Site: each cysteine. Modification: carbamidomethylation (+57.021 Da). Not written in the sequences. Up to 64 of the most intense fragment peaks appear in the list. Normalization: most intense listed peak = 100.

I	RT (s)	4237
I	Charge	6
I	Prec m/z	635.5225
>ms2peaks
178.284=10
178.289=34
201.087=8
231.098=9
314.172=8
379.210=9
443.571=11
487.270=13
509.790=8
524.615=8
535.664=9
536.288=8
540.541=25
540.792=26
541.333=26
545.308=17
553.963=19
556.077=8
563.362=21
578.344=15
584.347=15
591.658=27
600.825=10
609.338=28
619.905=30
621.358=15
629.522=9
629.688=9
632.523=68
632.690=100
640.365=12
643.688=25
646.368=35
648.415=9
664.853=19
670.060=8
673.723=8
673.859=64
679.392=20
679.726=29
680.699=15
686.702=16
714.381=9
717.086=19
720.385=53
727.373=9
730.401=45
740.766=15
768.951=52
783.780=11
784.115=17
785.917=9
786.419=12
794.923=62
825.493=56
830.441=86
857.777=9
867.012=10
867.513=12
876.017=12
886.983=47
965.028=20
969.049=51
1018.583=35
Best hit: GLAHPLKPVVLLGSN(-17.03)GLTEGVLAEIEQALEHHELIK
Posterior probability: 0.40
Neutral mass: 3807.091 Da
Interpreted peaks:
y8(2+) 509.79
y9(2+) 545.31
y10(2+) 609.34
y11(2+) 673.86
y12(2+) 730.40
y12(3+) 487.27
y13(2+) 794.92
y14(2+) 830.44
y14(3+) 553.96
y15(2+) 886.98
y15(3+) 591.66
y17(2+) 965.03
y17(3+) 643.69
y18(3+) 686.70
y19(3+) 720.39
b4 379.21
b11(2+) 563.36
b12(2+) 619.91
b13(2+) 648.42
b16(2+) 768.95
b17(2+) 825.49
b18(2+) 876.02
b18(3+) 584.35
b20(2+) 969.05
b20(3+) 646.37
b21(3+) 679.39
b22(3+) 717.09
b23(3+) 740.77
b24(3+) 783.78
y10-NH3(2+) 600.83
y11-H2O(2+) 664.85
y13-H2O(2+) 785.92
b18-H2O(2+) 867.01
precursor-H2O(6+) 632.52
precursor-NH3(6+) 632.69
internal AE 201.09
internal TE 231.10
internal LAE 314.17
b21(3+)+i 679.73
b24(3+)+i 784.12
y13-H2O(2+)+i 786.42
b18-H2O(2+)+i 867.51

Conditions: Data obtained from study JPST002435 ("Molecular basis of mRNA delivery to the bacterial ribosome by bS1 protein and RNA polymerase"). Derived from Escherichia coli. Conditions of this sample: fraction: peptide SEC fraction 5. Cleaved with trypsin. These are HCD spectra acquired on Orbitrap Fusion Lumos.